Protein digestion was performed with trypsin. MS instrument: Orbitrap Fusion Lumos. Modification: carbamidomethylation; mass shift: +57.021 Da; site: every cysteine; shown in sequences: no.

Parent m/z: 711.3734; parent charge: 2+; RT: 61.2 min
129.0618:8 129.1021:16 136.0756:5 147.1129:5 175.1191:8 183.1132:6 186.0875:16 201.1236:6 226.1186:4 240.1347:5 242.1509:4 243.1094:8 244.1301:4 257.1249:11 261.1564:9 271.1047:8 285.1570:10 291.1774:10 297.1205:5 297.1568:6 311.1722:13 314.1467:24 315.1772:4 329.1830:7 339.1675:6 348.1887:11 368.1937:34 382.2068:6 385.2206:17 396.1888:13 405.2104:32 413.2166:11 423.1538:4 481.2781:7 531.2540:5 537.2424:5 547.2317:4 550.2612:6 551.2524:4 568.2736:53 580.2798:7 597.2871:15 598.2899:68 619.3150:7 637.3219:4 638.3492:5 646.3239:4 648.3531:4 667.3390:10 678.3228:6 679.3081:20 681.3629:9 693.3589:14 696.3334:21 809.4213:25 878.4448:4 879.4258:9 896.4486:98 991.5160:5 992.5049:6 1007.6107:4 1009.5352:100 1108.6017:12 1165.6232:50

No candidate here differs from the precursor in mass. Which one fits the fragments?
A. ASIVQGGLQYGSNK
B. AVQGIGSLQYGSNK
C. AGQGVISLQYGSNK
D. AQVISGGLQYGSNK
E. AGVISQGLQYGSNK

The answer is C.

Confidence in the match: confident, 99%
Peak assignments:
| m/z | ion |
|---|---|
| 129.1021 | y1-H2O+ |
| 136.0756 | imm. Y |
| 147.1129 | y1+ |
| 183.1132 | int IS-H2O |
| 186.0875 | int GQ |
| 201.1236 | int IS |
| 242.1509 | int LQ |
| 243.1094 | int GQG |
| 244.1301 | y2-NH3+ |
| 257.1249 | b3+ |
| 261.1564 | y2+ |
| 285.1570 | int QGV |
| 297.1205 | b4-NH3+ |
| 311.1722 | int SLQ-H2O |
| 314.1467 | b4+ |
| 329.1830 | int SLQ |
| 348.1887 | y3+ |
| 385.2206 | a5+ |
| 396.1888 | b5-NH3+ |
| 405.2104 | y4+ |
| 413.2166 | b5+ |
| 550.2612 | y5-H2O+ |
| 551.2524 | y5-NH3+ |
| 568.2736 | y5+ |
| 667.3390 | y13-NH3++ |
| 678.3228 | y6-H2O+ |
| 679.3081 | y6-NH3+ |
| 696.3334 | y6+ |
| 809.4213 | y7+ |
| 878.4448 | y8-H2O+ |
| 879.4258 | y8-NH3+ |
| 896.4486 | y8+ |
| 991.5160 | y9-H2O+ |
| 992.5049 | y9-NH3+ |
| 1009.5352 | y9+ |
| 1108.6017 | y10+ |
| 1165.6232 | y11+ |